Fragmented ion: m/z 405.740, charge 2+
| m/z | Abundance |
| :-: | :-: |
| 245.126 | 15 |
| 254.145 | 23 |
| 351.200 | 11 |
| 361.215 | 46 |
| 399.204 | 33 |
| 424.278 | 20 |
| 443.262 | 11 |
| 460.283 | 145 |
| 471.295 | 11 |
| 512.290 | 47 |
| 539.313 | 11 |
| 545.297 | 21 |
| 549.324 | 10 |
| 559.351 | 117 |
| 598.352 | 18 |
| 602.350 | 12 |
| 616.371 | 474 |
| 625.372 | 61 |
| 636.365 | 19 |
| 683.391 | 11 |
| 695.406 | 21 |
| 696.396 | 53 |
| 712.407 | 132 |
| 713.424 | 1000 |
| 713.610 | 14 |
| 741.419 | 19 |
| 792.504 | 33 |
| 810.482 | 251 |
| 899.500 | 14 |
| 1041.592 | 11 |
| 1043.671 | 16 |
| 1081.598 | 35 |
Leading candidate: PPGVVVSR, 99%
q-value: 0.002
Species: Homo sapiens
Neutral mass: 809.465 Da
Residues the ladder does not order: V6-S7
Assignments: 713.424 -> y7 | 616.371 -> y6 | 810.482 -> prec | 460.283 -> y4 | 559.351 -> y5 | 696.396 -> y7-NH3 | 361.215 -> y3 | 254.145 -> PGV internal | 695.406 -> y7-H2O | 636.365 -> b7 | 539.313 -> PGVVVS internal | 351.200 -> b4

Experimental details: The sample analysed here came from Homo sapiens. The sample: material: pleural effusion cells; clinical group: epithelioid malignant pleural mesothelioma; extract: HLA class I peptides (W6/32 immunoprecipitation). Undigested sample; no protease applied. MS/MS acquired on Bruker Daltonics timsTOF series.